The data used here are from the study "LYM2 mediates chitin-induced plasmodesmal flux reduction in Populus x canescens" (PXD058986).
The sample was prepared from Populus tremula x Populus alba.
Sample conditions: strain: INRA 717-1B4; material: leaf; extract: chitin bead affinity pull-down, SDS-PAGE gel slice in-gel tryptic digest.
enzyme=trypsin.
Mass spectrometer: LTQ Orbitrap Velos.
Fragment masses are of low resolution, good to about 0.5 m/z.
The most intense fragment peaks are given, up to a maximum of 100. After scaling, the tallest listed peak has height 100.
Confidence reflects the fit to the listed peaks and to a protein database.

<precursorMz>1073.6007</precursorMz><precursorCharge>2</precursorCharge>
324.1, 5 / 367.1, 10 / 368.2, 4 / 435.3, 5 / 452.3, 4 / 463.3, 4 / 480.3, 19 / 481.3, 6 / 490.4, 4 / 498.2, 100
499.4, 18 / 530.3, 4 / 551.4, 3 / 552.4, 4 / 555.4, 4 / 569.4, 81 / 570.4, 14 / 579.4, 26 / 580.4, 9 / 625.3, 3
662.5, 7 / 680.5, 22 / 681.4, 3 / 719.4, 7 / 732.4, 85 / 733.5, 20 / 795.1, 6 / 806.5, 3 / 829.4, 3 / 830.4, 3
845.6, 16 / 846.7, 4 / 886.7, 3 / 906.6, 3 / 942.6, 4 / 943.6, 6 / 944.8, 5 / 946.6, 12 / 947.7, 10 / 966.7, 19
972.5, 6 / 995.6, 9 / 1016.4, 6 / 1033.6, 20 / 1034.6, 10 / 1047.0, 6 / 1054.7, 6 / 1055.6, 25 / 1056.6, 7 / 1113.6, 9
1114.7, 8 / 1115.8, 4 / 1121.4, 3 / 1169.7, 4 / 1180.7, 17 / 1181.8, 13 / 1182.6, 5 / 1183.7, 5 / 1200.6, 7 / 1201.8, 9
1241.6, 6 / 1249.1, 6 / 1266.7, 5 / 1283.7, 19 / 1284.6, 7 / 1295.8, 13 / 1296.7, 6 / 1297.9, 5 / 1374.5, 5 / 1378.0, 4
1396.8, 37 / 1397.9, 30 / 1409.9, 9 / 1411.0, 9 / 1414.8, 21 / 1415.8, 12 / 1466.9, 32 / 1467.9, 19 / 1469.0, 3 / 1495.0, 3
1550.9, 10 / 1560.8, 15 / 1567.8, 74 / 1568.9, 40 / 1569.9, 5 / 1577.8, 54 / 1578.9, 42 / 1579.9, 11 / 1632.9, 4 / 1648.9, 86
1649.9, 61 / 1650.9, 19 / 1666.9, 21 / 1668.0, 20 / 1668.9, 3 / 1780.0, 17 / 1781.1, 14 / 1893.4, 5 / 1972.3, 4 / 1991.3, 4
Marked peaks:
ion	m/z
b3	367.1
a4	452.3
b4-NH3	463.3
b4	480.3
y4	498.2
y4 M+1	499.4
y5-NH3	552.4
y5	569.4
y5 M+1	570.4
b5	579.4
b5 M+1	580.4
b6-H2O	662.5
b6	680.5
b6 M+1	681.4
b7-H2O	719.4
y6	732.4
y6 M+1	733.5
y7	845.6
y7 M+1	846.7
y8	946.6
y18(2+)	995.6
y9	1033.6
y9 M+1	1034.6
b10	1113.6
y10	1180.7
y10 M+1	1181.8
b11-NH3	1183.7
b11	1200.6
b12-H2O	1283.7
y11	1295.8
y11 M+1	1296.7
b13-H2O	1396.8
b13-H2O M+1	1397.9
y12	1409.9
y12 M+1	1411.0
b13	1414.8
b13 M+1	1415.8
y13	1466.9
y13 M+1	1467.9
y14-NH3	1550.9
b14-NH3	1560.8
y14	1567.8
y14 M+1	1568.9
b14	1577.8
b14 M+1	1578.9
b15	1648.9
b15 M+1	1649.9
y15	1666.9
y15 M+1	1668.0
y16	1780.0
y16 M+1	1781.1
Proposed peptide: (+57.02)-VPIIVTGNDFSTLYAPLIR (80%); else (+57.02)-VPIIVTGNDFSTLYAPLLR (10%)
Mass alone cannot separate the I and L versions.
Neutral mass: 2145.187 Da